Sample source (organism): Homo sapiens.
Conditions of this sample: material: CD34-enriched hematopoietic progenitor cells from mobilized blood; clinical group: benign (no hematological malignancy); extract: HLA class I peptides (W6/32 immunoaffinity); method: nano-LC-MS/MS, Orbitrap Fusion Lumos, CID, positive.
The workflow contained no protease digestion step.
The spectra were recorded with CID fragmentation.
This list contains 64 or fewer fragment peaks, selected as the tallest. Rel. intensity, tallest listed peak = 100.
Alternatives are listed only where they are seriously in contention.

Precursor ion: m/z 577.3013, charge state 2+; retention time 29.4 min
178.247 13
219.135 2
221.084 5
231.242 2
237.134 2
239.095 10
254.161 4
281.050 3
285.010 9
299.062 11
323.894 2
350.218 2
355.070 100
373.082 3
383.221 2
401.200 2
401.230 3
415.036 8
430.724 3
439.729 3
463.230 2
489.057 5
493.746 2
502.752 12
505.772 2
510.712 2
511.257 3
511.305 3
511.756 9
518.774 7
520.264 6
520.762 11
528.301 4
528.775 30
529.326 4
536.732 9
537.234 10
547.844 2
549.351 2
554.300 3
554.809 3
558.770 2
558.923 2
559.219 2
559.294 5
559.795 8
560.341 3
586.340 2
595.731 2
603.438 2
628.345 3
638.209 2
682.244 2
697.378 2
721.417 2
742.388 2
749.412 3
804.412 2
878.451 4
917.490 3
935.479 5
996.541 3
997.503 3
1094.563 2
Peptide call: RPFKGYEGSL
Chance of being right: 0.99
Also possible: none
Precursor error: -4.1 ppm | Intensity explained: 17% | Precursor neutral mass: 1152.588 Da | Order not fixed by the main ion series: none
Peak annotations: 219.135 = y(2) +SL | 997.503 = y(9) | 254.161 = b(2) +RP | 401.230 = b(3) +F | 529.326 = b(4) +K | 586.340 = b(5) +G | 749.412 = b(6) +Y | 878.451 = b(7) +E | 439.729 = b(7)²⁺ | 935.479 = b(8) +G | 511.756 = b(9)²⁺ +S | 237.134 = b(2)-NH3 | 383.221 = b(3)-H2O | 430.724 = b(7)-H2O²⁺ | 502.752 = b(9)-H2O²⁺ | 721.417 = a(6)